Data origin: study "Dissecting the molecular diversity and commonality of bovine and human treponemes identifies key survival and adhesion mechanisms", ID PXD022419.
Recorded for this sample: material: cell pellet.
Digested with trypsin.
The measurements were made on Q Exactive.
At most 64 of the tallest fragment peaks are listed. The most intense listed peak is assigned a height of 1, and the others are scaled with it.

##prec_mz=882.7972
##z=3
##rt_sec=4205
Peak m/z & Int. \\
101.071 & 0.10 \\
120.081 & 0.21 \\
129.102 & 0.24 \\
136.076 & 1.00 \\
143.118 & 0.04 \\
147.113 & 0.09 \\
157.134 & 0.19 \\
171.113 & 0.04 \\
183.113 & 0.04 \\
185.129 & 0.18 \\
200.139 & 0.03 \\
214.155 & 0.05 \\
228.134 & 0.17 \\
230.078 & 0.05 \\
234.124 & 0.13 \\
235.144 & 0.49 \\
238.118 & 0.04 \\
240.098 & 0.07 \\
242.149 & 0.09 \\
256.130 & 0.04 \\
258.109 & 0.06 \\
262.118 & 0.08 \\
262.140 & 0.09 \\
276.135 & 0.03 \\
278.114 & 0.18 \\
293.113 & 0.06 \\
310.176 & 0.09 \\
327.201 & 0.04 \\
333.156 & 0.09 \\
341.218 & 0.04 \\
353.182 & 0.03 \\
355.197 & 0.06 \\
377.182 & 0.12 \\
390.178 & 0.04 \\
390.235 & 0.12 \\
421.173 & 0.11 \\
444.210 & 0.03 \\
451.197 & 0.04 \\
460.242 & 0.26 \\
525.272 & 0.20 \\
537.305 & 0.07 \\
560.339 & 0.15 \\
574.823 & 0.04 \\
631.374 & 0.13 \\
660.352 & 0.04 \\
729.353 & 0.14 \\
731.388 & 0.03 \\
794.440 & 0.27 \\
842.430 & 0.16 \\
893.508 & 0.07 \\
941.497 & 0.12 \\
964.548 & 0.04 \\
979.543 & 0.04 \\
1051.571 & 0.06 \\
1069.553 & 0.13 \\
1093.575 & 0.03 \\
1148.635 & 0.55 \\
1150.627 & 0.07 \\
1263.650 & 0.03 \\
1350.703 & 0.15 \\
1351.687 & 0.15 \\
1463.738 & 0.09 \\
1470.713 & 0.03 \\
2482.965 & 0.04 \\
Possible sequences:
#1 RGSIDAELVQLNASIANYASLPTDK: 90%
Monoisotopic mass: 2645.3661 Da
Intensity explained: 35%
Bond coverage: 10 of 24
Protein match: Trypsin (FUT82_10710, A0A0B7GW20)
Stretches of unproven order: R1-E7, L11-N12, A13-Y18, S20-L21, P22-T23
Peak annotations: 101.071 is immonium Q, 129.102 is y1-H2O, 136.076 is immonium Y, 147.113 is y1, 256.130 is b5-H2O++, 262.140 is y2, 341.218 is internal LVQ, 460.242 is y4, 660.352 is y6, 729.353 is b7, 731.388 is y7, 842.430 is b8, 941.497 is b9, 1051.571 is b10-H2O, 1069.553 is b10, 1350.703 is y13
Looks chimeric with: VYNFAGLYEQISDPSAVYAGIKDK, 3+, precursor 883.45. Ions: 377.182 is b3, 390.235 is y3, 560.339 is y5, 631.374 is y6, 794.440 is y7, 893.508 is y8, 964.548 is y9, 1148.635 is y11, 1263.650 is y12